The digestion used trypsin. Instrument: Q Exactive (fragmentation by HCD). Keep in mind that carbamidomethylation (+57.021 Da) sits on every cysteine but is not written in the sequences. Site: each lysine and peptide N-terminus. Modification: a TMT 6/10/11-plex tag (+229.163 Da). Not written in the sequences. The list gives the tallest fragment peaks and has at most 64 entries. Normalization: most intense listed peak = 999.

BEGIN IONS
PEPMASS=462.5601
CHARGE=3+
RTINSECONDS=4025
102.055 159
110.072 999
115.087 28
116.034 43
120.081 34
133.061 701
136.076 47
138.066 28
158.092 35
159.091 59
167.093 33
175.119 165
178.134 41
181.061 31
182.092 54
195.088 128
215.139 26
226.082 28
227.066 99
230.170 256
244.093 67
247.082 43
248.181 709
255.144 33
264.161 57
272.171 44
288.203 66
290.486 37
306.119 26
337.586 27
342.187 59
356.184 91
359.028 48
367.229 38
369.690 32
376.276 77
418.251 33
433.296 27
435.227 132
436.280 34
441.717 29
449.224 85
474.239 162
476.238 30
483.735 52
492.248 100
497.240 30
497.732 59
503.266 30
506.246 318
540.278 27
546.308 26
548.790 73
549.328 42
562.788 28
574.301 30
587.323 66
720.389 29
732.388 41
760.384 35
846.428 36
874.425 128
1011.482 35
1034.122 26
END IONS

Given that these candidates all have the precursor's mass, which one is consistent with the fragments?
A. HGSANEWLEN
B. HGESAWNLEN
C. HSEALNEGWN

The answer is B, HGESAWNLEN. Ion matches (b and y): 5 for A, 7 for B and 2 for C.

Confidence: 98%
Explained peaks: 102.055 = immonium E; 110.072 = immonium H; 116.034 = y1-17; 133.061 = y1; 159.091 = immonium W; 230.170 = tag ion; 244.093 = y2-18; 356.184 = b5(2+); 367.229 = b1; 449.224 = b6(2+); 497.240 = b7-18(2+); 497.732 = b7-17(2+); 506.246 = b7(2+); 562.788 = b8(2+); 1011.482 = b7